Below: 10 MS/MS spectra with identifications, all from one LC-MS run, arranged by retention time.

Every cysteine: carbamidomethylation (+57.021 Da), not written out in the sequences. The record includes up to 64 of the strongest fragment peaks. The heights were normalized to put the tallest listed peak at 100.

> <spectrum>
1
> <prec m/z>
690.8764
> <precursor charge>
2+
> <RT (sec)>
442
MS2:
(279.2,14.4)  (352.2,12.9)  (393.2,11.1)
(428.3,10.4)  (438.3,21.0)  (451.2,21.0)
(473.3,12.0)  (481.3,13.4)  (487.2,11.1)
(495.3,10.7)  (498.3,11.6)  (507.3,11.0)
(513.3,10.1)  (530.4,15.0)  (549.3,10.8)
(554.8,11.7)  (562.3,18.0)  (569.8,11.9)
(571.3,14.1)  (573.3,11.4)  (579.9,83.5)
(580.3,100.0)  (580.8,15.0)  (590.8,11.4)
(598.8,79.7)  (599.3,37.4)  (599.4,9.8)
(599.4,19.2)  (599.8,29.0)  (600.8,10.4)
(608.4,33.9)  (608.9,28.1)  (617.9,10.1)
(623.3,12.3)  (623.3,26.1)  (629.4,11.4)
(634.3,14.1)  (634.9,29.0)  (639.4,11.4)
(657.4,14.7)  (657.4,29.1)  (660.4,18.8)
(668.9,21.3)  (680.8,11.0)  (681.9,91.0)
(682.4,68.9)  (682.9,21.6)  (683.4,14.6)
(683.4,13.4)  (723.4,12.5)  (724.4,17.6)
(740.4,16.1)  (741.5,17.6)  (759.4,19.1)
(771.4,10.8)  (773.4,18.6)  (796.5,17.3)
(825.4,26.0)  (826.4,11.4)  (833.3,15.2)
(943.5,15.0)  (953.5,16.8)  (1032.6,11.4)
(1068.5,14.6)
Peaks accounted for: y4+ (438.3), y6+ (623.3), y7+ (724.4), y8+ (825.4), y9+ (953.5), y10+ (1068.5), y11++ (598.8), y12++ (634.3), b4+ (428.3), b6+ (657.4), b9+ (943.5), b11++ (579.9), b12++ (608.4), y5-NH3+ (549.3), b6-H2O+ (639.4), b7-H2O+ (740.4), b7-NH3+ (741.5), precursor-H2O++ (681.9), y8+ isotope (826.4)
What it could be:
* LAKDKTTGQSKGF (99%)
Molecular formula: C60H101N17O20 | Share of listed intensity explained: 40% | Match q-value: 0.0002

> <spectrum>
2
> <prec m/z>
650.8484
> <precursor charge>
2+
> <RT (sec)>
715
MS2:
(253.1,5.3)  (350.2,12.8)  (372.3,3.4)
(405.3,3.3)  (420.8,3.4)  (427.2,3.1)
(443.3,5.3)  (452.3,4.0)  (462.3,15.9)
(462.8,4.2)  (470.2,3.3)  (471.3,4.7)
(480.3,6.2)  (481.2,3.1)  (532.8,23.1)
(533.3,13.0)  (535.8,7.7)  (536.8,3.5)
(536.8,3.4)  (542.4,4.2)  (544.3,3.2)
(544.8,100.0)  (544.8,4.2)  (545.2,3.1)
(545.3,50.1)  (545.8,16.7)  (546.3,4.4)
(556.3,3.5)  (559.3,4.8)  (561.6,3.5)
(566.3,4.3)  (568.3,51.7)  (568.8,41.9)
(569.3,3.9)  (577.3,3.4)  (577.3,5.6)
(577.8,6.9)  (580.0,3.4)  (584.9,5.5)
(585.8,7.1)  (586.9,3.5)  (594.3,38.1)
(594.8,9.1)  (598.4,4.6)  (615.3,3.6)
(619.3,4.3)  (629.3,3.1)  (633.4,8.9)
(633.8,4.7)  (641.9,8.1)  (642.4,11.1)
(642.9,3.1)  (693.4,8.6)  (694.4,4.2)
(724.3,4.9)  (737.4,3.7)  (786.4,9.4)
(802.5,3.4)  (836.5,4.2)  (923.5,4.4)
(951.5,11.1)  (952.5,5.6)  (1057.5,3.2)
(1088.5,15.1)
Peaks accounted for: y4+ (480.3), y7+ (836.5), y8+ (951.5), y9+ (1088.5), y9++ (544.8), b3+ (350.2), b5+ (594.3), b6+ (693.4), b9++ (532.8), b10++ (568.3), y4-H2O+ (462.3), a5+ (566.3), precursor-H2O++ (641.9), b6+ isotope (694.4), y8+ isotope (952.5)
What it could be:
* IVHDEVKDKAF (99%)
Molecular formula: C59H93N15O18 | Share of listed intensity explained: 48% | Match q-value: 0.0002

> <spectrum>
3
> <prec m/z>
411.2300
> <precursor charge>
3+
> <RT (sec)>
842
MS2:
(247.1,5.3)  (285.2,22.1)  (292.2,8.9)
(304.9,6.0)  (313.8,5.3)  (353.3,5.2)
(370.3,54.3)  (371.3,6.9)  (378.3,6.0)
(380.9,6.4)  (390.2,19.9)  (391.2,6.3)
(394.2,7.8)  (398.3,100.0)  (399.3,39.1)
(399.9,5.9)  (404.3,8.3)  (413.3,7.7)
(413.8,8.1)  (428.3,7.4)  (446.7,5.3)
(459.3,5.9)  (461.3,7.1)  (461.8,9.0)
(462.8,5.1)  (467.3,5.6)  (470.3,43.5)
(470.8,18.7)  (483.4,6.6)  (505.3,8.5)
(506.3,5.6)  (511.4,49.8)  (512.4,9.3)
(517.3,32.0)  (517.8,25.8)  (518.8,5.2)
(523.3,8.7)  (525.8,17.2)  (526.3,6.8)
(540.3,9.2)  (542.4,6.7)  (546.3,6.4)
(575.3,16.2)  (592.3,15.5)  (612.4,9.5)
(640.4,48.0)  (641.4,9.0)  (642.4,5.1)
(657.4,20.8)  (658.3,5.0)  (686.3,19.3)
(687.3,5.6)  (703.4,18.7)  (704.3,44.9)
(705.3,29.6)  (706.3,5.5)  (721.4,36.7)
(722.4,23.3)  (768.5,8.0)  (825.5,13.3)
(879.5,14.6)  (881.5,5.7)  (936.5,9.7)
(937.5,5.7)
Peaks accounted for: y5+ (592.3), y6+ (721.4), b2+ (285.2), b3+ (398.3), b4+ (511.4), b5+ (640.4), b6+ (768.5), b7+ (825.5), b7++ (413.3), b8++ (461.8), b9++ (525.8), y2-H2O+ (292.2), y3-NH3+ (390.2), y5-NH3+ (575.3), y6-H2O+ (703.4), b7-H2O++ (404.3), a3+ (370.3), a4+ (483.4), y3-NH3+ isotope (391.2), b4+ isotope (512.4), b5+ isotope (641.4)
What it could be:
* RQLIEKGPQY (99%)
Molecular formula: C55H90N16O16 | Share of listed intensity explained: 48% | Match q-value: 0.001

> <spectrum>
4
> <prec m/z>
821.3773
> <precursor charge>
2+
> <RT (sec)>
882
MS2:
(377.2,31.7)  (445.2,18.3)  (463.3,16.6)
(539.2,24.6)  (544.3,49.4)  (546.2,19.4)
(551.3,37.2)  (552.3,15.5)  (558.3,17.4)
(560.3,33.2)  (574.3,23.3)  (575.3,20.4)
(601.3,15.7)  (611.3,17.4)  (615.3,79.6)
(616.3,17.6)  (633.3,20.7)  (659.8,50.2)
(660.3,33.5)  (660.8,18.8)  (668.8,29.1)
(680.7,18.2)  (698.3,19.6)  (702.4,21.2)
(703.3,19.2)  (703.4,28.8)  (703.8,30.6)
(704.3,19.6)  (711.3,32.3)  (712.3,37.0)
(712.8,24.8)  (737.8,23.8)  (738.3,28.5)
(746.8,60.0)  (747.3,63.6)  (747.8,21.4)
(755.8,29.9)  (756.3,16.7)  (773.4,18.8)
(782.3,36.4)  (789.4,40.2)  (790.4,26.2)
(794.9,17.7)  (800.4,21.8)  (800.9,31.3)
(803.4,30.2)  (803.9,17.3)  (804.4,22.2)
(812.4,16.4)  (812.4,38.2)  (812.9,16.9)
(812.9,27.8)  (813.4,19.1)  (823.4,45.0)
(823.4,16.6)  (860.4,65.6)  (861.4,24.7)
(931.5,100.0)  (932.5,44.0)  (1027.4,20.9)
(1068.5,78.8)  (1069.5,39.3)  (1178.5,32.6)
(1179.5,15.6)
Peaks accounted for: y4+ (377.2), y6+ (551.3), y7+ (711.3), y8+ (782.3), y11+ (1027.4), b4+ (445.2), b5+ (544.3), b6+ (615.3), b7+ (702.4), b8+ (789.4), b9+ (860.4), b10+ (931.5), b12+ (1178.5), b15++ (712.3), precursor-H2O++ (812.4), y6+ isotope (552.3), b6+ isotope (616.3), b8+ isotope (790.4), b9+ isotope (861.4), b10+ isotope (932.5)
What it could be:
* SRSNVASSAACSSASSL (99%)
Molecular formula: C62H108N22O28S | Share of listed intensity explained: 39% | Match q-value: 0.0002

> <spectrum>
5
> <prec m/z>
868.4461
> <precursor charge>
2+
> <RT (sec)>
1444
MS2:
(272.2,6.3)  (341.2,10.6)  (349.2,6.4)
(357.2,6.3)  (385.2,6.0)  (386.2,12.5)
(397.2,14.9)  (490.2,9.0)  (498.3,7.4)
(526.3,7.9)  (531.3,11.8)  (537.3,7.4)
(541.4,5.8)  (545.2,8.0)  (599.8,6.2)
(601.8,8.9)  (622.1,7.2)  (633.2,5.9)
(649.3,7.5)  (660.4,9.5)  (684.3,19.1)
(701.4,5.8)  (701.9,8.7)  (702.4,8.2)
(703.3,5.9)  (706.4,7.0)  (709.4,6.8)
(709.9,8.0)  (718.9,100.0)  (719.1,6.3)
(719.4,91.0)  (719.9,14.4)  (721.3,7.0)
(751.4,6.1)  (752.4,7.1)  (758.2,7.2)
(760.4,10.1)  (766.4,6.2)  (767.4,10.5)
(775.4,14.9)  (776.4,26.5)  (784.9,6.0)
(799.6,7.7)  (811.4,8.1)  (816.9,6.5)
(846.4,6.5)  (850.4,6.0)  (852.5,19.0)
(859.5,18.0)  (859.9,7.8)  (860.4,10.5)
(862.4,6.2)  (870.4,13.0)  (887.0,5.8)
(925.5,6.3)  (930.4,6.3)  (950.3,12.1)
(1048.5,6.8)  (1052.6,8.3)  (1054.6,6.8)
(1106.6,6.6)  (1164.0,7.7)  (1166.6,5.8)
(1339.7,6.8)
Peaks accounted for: y4+ (537.3), y6+ (751.4), y7+ (852.5), y9+ (1052.6), y12+ (1339.7), y13++ (718.9), y14++ (775.4), b4+ (397.2), b5+ (526.3), b7+ (684.3), a3+ (272.2), a5+ (498.3), precursor-H2O++ (859.5)
What it could be:
* GELPEGTSITVDSKRF (99%)
Molecular formula: C75H122N20O27 | Share of listed intensity explained: 32% | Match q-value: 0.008

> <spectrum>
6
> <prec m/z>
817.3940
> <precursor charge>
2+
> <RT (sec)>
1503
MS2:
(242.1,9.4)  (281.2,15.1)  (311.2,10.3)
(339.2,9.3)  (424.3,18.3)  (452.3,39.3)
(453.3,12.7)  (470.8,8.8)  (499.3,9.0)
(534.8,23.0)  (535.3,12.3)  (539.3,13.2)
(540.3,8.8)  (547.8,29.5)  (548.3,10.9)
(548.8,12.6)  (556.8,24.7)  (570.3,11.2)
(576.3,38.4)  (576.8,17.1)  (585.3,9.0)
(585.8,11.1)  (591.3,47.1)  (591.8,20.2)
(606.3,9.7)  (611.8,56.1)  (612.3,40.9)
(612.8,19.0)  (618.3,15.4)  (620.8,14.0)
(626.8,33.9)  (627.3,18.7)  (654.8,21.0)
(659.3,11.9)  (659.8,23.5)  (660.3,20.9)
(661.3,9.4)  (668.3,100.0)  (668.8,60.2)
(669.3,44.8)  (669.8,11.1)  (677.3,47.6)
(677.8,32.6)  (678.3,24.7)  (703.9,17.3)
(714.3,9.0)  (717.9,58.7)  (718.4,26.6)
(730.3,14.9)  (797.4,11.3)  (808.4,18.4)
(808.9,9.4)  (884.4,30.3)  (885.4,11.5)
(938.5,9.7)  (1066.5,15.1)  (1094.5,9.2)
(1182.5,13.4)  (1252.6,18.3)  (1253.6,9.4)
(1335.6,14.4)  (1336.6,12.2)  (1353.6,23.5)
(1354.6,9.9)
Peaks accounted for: y2+ (281.2), y9++ (548.3), y10+ (1182.5), b3+ (242.1), b4+ (339.2), b5+ (452.3), b6+ (539.3), b7+ (668.3), b9+ (938.5), b10+ (1066.5), b11++ (591.3), b12+ (1252.6), b12++ (626.8), b13+ (1353.6), b13++ (677.3), b13-H2O+ (1335.6), a4+ (311.2), a5+ (424.3), precursor-H2O++ (808.4), b12+ isotope (1253.6), b13+ isotope (1354.6)
What it could be:
* (ac)-AAGPISERNQDATVY (99%)
Molecular formula: C69H108N20O26 | Share of listed intensity explained: 35% | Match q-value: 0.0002

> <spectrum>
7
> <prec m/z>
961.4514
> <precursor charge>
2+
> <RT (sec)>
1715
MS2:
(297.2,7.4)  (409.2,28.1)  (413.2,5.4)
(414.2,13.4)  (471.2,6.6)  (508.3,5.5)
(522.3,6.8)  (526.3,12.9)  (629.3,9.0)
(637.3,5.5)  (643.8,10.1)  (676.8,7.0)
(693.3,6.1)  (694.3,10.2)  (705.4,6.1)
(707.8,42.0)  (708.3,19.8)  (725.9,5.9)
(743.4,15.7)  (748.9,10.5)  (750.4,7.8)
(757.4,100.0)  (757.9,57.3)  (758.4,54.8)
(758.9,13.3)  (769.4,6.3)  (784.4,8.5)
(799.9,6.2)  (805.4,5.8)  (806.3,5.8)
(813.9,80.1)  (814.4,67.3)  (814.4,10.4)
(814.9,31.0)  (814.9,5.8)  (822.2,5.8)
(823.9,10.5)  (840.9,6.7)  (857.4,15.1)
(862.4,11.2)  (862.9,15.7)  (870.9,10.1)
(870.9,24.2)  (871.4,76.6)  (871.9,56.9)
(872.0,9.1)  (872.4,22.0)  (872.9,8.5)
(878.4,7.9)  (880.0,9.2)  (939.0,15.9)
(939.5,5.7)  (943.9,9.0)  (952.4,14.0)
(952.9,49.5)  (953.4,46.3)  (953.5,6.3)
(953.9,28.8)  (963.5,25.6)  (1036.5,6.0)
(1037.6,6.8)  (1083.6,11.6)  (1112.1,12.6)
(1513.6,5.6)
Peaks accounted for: y3+ (409.2), y5+ (637.3), b4+ (413.2), b5+ (526.3), b7+ (769.4), b9++ (522.3), b12++ (707.8), b13+ (1513.6), b13++ (757.4), b14++ (813.9), b15++ (870.9), y7-NH3+ (862.4), a8+ (878.4), precursor-H2O++ (952.4)
What it could be:
* (ac)-AELGLNEHHQNEVINY (99%)
Molecular formula: C83H124N24O29 | Share of listed intensity explained: 29% | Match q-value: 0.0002

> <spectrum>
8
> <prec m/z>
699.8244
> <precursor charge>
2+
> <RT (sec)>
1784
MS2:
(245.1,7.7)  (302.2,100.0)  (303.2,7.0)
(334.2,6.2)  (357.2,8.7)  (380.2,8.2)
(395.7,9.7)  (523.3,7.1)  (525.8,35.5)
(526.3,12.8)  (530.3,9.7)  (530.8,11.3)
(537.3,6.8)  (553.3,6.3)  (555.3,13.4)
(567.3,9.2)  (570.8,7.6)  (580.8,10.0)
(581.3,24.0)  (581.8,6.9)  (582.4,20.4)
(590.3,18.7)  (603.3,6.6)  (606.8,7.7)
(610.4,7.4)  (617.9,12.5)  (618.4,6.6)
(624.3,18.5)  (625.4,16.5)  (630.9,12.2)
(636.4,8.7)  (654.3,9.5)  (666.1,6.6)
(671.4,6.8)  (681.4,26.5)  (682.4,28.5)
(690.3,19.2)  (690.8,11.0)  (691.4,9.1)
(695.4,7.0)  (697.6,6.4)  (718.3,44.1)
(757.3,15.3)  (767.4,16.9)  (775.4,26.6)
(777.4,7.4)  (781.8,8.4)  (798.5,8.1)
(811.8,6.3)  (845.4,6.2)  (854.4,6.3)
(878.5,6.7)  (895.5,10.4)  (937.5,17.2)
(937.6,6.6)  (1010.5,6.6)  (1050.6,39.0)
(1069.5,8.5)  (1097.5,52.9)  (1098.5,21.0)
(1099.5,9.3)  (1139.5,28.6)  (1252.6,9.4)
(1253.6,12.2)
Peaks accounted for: y2+ (302.2), y5+ (624.3), y6+ (681.4), y10+ (1099.5), b6+ (357.2), b8+ (555.3), b9+ (718.3), b10+ (775.4), b13+ (1097.5), y11-NH3+ (1139.5), y13-H2O+ (1252.6), y13-NH3+ (1253.6), b8-H2O+ (537.3), b10-H2O+ (757.3), b11-H2O+ (854.4), a13+ (1069.5), precursor-H2O++ (690.8), b13+ isotope (1098.5)
What it could be:
* AGGGGGPTYGPPQPW (90%)
Molecular formula: C64H87N17O19 | Share of listed intensity explained: 44% | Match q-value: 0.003

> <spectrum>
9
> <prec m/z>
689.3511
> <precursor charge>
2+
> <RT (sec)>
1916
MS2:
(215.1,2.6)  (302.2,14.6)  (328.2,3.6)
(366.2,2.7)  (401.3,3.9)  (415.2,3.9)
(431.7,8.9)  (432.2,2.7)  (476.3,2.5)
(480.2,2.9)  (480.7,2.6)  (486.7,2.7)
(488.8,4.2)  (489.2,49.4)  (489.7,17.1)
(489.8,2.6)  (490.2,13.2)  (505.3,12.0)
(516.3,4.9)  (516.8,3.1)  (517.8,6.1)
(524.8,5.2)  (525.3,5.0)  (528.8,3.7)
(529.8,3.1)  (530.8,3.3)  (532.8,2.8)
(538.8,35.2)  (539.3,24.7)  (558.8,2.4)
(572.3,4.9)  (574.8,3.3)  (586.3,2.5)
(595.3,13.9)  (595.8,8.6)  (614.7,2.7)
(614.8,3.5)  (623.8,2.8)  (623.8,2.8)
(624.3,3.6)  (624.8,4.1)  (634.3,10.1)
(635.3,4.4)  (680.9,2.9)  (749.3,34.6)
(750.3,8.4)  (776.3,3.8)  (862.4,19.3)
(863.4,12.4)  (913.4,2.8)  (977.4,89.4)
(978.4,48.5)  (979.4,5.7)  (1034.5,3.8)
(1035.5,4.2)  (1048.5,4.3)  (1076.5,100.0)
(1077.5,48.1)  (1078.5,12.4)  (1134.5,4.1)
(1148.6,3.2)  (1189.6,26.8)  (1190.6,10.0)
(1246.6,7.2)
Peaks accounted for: y3+ (302.2), y4+ (401.3), y5+ (516.3), b4+ (505.3), b5+ (634.3), b6+ (749.3), b7+ (862.4), b7++ (431.7), b8+ (977.4), b8++ (489.2), b9+ (1076.5), b9++ (538.8), b10+ (1189.6), b10++ (595.3), b11+ (1246.6), a9+ (1048.5), b5+ isotope (635.3), b6+ isotope (750.3), b7+ isotope (863.4), b8+ isotope (978.4), b9+ isotope (1077.5), b10+ isotope (1190.6)
What it could be:
* RYGQEDIDVIGL (99%)
Molecular formula: C60H96N16O21 | Share of listed intensity explained: 73% | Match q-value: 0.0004

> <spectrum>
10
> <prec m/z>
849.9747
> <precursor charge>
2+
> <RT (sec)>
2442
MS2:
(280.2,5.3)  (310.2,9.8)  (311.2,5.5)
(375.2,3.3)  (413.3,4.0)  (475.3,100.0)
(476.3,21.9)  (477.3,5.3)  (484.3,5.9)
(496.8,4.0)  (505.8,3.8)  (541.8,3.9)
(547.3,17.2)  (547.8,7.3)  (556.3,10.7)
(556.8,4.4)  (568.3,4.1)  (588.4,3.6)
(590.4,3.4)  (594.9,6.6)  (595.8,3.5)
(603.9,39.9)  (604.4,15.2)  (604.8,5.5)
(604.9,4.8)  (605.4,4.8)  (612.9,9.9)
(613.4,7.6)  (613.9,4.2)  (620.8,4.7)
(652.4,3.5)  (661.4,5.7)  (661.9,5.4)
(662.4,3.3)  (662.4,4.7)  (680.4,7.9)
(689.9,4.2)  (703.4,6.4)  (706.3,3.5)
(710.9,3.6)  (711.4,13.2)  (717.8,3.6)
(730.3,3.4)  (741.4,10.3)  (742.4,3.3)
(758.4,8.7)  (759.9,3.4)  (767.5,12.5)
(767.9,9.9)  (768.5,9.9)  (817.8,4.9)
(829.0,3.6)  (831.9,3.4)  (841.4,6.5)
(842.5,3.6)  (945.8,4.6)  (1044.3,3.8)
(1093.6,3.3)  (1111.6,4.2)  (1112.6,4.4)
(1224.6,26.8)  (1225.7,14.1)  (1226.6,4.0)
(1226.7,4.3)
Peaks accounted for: y4+ (475.3), y5+ (588.4), b5+ (413.3), b6+ (484.3), b8+ (680.4), b9+ (767.5), b13+ (1111.6), b13++ (556.3), b14+ (1224.6), b14++ (612.9), b13-H2O+ (1093.6), b13-H2O++ (547.3), b14-H2O++ (603.9), b17-H2O++ (758.4), a8+ (652.4), y4+ isotope (476.3), b14+ isotope (1225.7)
What it could be:
* GAGRAAPVSGSVTIPVLF (99%)
Molecular formula: C77H127N21O22 | Share of listed intensity explained: 54% | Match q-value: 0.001

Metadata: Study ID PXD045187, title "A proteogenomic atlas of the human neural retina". The sample originates from Homo sapiens. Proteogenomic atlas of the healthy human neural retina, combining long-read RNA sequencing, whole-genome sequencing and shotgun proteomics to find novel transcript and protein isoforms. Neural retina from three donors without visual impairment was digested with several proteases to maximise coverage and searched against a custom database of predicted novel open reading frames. Retina homogenised, reduced/alkylated, in-solution digestion with trypsin, chymotrypsin or LysC+AspN; Evosep One C18 (30 samples/day), timsTOF Pro 2, positive mode dda-PASEF. Experimental condition: material: neural retina; clinical group: healthy (no visual impairment). Proteins were cut into peptides with chymotrypsin. The mass spectrometer used for acquisition was timsTOF Pro 2. Fragment m/z values are accurate only to about 0.5.